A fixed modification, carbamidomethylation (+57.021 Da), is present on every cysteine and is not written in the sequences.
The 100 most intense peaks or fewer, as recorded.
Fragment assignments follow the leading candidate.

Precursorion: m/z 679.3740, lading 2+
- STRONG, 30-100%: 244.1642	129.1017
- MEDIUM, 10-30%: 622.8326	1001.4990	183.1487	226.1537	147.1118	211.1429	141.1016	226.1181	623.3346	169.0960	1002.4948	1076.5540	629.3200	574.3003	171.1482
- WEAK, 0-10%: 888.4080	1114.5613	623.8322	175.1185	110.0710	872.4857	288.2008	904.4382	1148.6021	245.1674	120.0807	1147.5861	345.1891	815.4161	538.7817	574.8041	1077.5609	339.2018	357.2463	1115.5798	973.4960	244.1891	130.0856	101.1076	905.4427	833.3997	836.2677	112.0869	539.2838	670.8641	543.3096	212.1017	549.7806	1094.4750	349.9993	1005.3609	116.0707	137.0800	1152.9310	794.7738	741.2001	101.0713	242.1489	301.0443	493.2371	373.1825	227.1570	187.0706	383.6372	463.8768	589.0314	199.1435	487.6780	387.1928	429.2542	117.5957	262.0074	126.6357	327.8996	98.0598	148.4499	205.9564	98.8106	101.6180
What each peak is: [(147.1118, "y1 +K"), (244.1642, "y2 +P"), (357.2463, "y3 +I"), (543.3096, "y5 +GE"), (872.4857, "y8 +SNK"), (1076.5540, "y10 +GF"), (538.7817, "y10 2+"), (1147.5861, "y11 +A"), (574.3003, "y11 2+"), (622.8326, "y12 2+ +P"), (211.1429, "b2 +LP"), (339.2018, "b4 +AG"), (1001.4990, "b10"), (129.1017, "y1-H2O"), (130.0856, "y1-NH3"), (226.1537, "y2-H2O"), (183.1487, "a2"), (670.8641, "precursor-NH3 2+"), (141.1016, "internal PA-CO"), (169.0960, "internal PA"), (187.0706, "internal GE"), (226.1181, "internal PAG"), (373.1825, "internal PAGF"), (387.1928, "internal SNKG"), (101.1076, "imm. K"), (120.0807, "imm. F"), (227.1570, "y2-H2O M+1"), (245.1674, "y2 M+1"), (539.2838, "y10 2+ M+1"), (574.8041, "y11 2+ M+1"), (623.3346, "y12 2+ M+1"), (623.8322, "y12 2+ M+2"), (1002.4948, "b10 M+1"), (1077.5609, "y10 M+1")]
Interpretation: LPAGFSNKGEIPK (99%)
Modifications: none
Formula: C62H100N16O18
Error: -4.9 ppm
Share of listed intensity explained: 67%
Backbone bonds with an ion: 9 of 12
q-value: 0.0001
From protein: Plastocyanin-like domain-containing protein (NITMOv2_3660, A0A0K2GHG0)
Residues: 1204-1216

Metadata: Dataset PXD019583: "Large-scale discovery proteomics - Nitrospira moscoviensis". Material from Nitrospira moscoviensis was analysed. Experimental condition: run type: fraction series; strain: M-1; genome: NZ_CP011801.1; material: cells; medium: NOB mineral salts medium with nitrite; setting: membrane bioreactor, steady state; extract: soluble protein fraction, high pH reversed-phase fractionated; fraction: high pH fraction 4. The digestion used trypsin. Instrument = Q Exactive.